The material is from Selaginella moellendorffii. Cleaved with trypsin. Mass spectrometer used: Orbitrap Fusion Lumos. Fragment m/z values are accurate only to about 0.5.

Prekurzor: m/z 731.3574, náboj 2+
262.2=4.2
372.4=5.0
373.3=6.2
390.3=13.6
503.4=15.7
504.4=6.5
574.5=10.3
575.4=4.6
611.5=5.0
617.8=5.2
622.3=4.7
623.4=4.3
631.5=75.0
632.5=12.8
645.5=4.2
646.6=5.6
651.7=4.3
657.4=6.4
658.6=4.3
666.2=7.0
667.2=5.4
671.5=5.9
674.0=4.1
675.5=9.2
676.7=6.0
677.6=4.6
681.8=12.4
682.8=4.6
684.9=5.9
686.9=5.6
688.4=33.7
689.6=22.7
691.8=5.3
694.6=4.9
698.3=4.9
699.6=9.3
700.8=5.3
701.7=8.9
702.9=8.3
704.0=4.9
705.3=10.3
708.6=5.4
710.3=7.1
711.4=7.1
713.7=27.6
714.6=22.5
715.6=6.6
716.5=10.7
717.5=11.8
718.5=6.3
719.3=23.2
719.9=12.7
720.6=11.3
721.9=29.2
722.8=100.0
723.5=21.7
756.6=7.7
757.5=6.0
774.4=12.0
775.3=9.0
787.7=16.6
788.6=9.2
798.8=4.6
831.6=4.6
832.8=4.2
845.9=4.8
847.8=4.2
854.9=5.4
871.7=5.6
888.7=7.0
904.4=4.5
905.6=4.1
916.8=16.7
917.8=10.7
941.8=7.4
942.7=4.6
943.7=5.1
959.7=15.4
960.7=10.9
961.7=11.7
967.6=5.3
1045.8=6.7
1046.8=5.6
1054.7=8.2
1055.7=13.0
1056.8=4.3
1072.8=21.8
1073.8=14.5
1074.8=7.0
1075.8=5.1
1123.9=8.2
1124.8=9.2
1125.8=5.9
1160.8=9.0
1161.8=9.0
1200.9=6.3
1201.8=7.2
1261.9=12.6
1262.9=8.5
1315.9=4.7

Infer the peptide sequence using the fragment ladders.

Precursor (2+) at m/z 731.3574: neutral mass 1460.700 Da.

y ions read from the C-terminal end; the starting point is water plus a proton (19.018):
y2 262.2: +243.2 = possibly D + K/Q, or E + N, or G + W, or R + S (order not shown)
y3 390.3: +128.1 = K/Q
y4 503.4: +113.1 = L/I
y5 574.5: +71.1 = A
y6 688.4: +113.9 = N
y7 787.7: +99.3 = V
y8 916.8: +129.1 = E
y9 1045.8: +129.0 = E
y10 1160.8: +115.0 = D
y11 1261.9: +101.1 = T
From the final y ion to the full peptide (MH+): 199.8 = possibly A + E, or C + P, or L/I + S, or T + V (order not shown)

b series, reading in from the N-terminus, initial value a proton (1.007):
b(n) 675.5: +674.5 = a gap, left open
b(n) 774.4: +98.9 = V
b(n) 888.7: +114.3 = N
b(n) 959.7: +71.0 = A
b(n) 1072.8: +113.1 = L/I
b(n) 1200.9: +128.1 = K/Q
b(n) 1315.9: +115.0 = D
Last b ion to MH+ minus water: 127.8 = K/Q

Sequence with mass gaps: (199.8 Da)TDEEVNAL(K/Q)D(K/Q). I and L are not distinguished.

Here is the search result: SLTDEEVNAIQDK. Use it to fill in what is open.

SL accounts for the 199.8 gap (calc. 200.116).
The whole peptide comes to 1460.699 Da, against 1460.700 measured.

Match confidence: very strong
Annotation:
262.2 y2
372.4 y3-H2O
373.3 y3-NH3
390.3 y3
503.4 y4
504.4 y4 iso1
574.5 y5
575.4 y5 iso1
631.5 y11++
657.4 b6-H2O
671.5 y6-NH3
675.5 b6
688.4 y6
722.8 p-H2O++
756.6 b7-H2O
774.4 b7
787.7 y7
788.6 y7 iso1
888.7 b8
916.8 y8
917.8 y8 iso1
959.7 b9
960.7 b9 iso1
1045.8 y9
1046.8 y9 iso1
1054.7 b10-H2O
1055.7 b10-NH3
1056.8 b10-NH3 iso1
1072.8 b10
1073.8 b10 iso1
1160.8 y10
1200.9 b11
1261.9 y11
1262.9 y11 iso1
1315.9 b12